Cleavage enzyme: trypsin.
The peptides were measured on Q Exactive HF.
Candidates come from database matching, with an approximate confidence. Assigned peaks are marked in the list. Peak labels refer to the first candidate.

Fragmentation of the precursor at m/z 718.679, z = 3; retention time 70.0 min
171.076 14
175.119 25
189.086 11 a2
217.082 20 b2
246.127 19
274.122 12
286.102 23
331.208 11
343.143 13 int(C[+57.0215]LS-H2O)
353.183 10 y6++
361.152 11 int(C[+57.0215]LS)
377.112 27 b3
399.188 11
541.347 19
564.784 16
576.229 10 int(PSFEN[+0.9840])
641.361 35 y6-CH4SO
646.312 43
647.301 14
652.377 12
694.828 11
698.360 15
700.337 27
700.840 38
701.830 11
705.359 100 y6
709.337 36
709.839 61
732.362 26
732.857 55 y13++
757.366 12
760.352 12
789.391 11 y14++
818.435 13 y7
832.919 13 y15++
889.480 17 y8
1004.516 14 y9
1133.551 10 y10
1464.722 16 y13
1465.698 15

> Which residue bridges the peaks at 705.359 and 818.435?
The separation is 113.076, consistent with leucine or isoleucine (L/I) at residue mass 113.084.

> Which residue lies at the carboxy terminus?
Lysine, i.e. K.

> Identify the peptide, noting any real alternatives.
1) TDC[+57.0215]LSLPSFEN[+0.9840]AIPM[+15.9949]GEKK | 0.95

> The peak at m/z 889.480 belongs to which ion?
The signal at m/z 889.480 is annotated y8: the last 8 residues (AIPMGEKK), charge 1+.